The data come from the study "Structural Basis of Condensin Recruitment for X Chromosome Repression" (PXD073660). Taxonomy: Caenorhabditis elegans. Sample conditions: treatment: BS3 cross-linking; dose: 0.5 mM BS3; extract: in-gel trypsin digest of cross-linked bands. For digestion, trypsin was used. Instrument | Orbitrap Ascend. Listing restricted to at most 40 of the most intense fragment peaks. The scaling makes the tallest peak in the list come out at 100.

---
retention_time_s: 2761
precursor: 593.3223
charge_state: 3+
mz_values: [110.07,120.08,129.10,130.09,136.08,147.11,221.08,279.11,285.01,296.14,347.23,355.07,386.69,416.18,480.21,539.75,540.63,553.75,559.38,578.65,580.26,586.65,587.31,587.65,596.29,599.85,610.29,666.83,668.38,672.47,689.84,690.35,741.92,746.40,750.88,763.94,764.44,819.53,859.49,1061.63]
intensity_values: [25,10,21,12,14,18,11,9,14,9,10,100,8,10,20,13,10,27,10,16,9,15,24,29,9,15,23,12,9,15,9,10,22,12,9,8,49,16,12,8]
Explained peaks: 147.11 (y1); 347.23 (y3); 559.38 (y5); 672.47 (y6); 819.53 (y7); 1061.63 (y9); 599.85 (y10^2); 668.38 (y11^2); 741.92 (y12^2); 296.14 (b2); 580.26 (b4); 416.18 (b6^2); 480.21 (b7^2); 553.75 (b8^2); 610.29 (b9^2); 666.83 (b10^2); 129.10 (y1-H2O); 130.09 (y1-NH3); 750.88 (b12-H2O^2); 587.31 (parent-H2O^3); 587.65 (parent-NH3^3); 110.07 (immonium H); 120.08 (immonium F)
Match: TH(cam)FHHNQFIIVSLK [about even, 60%]; (cam)-THFHHNQFIIVSLK [less likely, 10%]
Measured neutral mass: 1776.945 Da